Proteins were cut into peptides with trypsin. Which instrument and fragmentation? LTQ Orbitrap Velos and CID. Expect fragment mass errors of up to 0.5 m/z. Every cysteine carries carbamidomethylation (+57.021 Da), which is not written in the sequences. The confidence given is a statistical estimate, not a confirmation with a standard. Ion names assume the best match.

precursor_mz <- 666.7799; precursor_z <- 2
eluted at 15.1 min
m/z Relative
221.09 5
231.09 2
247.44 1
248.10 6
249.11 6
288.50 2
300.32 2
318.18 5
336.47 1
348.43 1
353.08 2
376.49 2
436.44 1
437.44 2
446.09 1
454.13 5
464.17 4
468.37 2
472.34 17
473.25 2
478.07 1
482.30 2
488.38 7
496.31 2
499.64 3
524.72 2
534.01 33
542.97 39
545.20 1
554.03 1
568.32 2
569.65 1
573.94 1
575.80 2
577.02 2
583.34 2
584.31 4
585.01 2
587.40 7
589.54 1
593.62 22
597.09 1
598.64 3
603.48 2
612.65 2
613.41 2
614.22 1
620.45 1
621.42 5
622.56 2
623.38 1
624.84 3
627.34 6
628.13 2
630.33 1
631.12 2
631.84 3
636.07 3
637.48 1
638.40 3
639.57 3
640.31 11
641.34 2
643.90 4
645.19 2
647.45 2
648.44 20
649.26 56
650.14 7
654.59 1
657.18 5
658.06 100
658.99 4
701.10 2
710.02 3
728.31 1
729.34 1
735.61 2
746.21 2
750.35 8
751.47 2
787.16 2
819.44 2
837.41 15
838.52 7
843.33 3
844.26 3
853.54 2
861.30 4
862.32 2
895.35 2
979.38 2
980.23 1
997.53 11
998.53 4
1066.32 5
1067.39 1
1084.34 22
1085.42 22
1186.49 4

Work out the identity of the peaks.
248.10 y2 +TK | 472.34 y4 +SH | 587.40 y5 +D | 750.35 y6 +Y | 837.41 y7 +S | 997.53 y8 +C | 1084.34 y9 +S | 542.97 y9²⁺ | 249.11 b2 +FT | 496.31 b4 +SC | 583.34 b5 +S | 861.30 b7 +YD | 1085.42 b9 +SH | 1186.49 b10 +T | 819.44 y7-H2O | 1066.32 y9-H2O | 534.01 y9-H2O²⁺ | 318.18 b3-H2O | 843.33 b7-H2O | 221.09 a2 | 593.62 y10²⁺ or b10²⁺ | 658.06 p-H2O²⁺ | 473.25 y4 isotope | 751.47 y6 isotope | 838.52 y7 isotope | 862.32 b7 isotope | 998.53 y8 isotope

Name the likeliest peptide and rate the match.
FTSCSYDSHTK
Confidence: very high, 99%

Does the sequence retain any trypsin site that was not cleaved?
No site was missed.

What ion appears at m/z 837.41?
The ion at m/z 837.41 is y7, corresponding to the last 7 residues (SYDSHTK), charge 1+.

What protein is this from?
Uncharacterized protein (HYQ45_014569, A0A8I2ZA74), residues 450 to 460; it is shared, with other genes numbering 3.